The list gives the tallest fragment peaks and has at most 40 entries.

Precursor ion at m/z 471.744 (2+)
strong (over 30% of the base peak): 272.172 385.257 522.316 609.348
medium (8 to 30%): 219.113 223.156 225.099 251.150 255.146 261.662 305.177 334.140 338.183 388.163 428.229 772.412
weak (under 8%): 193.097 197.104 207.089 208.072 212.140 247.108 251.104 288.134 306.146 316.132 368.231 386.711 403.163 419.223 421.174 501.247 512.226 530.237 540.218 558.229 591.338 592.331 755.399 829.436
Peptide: (+26.02)-SGYSHLPR
Est. probability: 0.90
Calculated monoisotopic mass: 941.4719 Da
Bond coverage: 6 of 7
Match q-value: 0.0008
Protein's organism: Homo sapiens
Matched peaks:
SH-CO internal 197.104
SH-H2O internal 207.089
HL-CO internal 223.156
SH internal 225.099
YS internal 251.104
HL internal 251.150
y2-NH3 255.146
y4²⁺ 261.662
y2 272.172
y5²⁺ 305.177
a3 306.146
b3-H2O 316.132
b3 334.140
SHL internal 338.183
y3-NH3 368.231
y3 385.257
y6²⁺ 386.711
YSH internal 388.163
b4-H2O 403.163
b4 421.174
YSHL internal 501.247
y4 522.316
a5 530.237
b5-H2O 540.218
b5 558.229
y5-H2O 591.338
y5 609.348
y6 772.412
y7 829.436

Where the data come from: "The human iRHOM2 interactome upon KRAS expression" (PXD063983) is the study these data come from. Biological source: Homo sapiens. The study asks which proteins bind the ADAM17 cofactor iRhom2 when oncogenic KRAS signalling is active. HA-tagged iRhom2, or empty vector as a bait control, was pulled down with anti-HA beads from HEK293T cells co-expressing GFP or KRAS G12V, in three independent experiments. Experimental condition: material: cells (anti-HA immunoprecipitate); genotype: HA-iRhom2 wild type; treatment: KRAS G12V expression; medium: DMEM high glucose with 10% FBS; extract: anti-HA pull-down, on-bead tryptic digest. Digestion: trypsin. Mass spectrometer Q Exactive, fragmentation HCD.